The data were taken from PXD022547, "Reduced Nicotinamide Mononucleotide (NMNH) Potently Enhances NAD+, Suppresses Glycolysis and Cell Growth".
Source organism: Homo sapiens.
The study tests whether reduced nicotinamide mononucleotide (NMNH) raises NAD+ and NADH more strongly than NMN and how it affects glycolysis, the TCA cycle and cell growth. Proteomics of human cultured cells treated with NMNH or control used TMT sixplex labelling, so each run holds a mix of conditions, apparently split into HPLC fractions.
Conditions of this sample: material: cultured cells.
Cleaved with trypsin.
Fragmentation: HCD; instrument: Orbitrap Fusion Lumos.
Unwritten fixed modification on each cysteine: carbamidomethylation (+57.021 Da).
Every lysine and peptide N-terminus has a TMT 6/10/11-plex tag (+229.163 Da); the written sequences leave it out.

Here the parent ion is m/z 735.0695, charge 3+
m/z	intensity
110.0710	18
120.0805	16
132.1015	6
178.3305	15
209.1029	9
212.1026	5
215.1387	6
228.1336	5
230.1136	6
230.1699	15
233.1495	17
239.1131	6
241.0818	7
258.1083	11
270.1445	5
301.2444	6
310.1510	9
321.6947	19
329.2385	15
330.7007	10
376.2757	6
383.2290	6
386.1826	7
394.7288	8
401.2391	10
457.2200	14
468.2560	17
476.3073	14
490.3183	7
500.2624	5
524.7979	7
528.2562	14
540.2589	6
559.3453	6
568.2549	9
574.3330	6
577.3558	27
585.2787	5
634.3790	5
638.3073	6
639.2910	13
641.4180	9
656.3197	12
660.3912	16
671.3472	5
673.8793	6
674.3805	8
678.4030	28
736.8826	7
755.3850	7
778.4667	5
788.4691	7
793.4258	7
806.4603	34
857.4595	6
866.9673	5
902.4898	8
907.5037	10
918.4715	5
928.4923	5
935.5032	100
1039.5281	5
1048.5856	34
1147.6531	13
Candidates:
- VFTTQELVQAFTHAPATL [confident]
Modifications: only the fixed ones
Elemental formula: C99[13C]4H160N23[15N]O29
Precursor mass error: -0.9 ppm
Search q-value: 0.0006
Taxon: Homo sapiens
Measured neutral mass: 2202.187 Da
Peptide ends: one end was not made by the enzyme
Order not fixed by the main ion series: F11-A14, P15-A16
Fragment ions: {"132.1015": "y1", "233.1495": "y2", "401.2391": "y4", "857.4595": "y8", "928.4923": "y9", "329.2385": "b1", "476.3073": "b2", "577.3558": "b3", "678.4030": "b4", "806.4603": "b5", "935.5032": "b6", "1048.5856": "b7", "1147.6531": "b8", "215.1387": "y2-18", "383.2290": "y4-18", "1039.5281": "y10-17", "559.3453": "b3-18", "660.3912": "b4-18", "918.4715": "b6-17", "301.2444": "a1", "778.4667": "a5", "907.5037": "a6", "209.1029": "internal HA", "212.1026": "internal TQ-18", "228.1336": "internal VQ", "230.1136": "internal TQ", "239.1131": "internal TH", "258.1083": "internal QE", "270.1445": "internal PAT", "310.1510": "internal THA", "386.1826": "internal FTH", "457.2200": "internal AFTH", "110.0710": "imm H", "120.0805": "imm F", "230.1699": "whole tag"}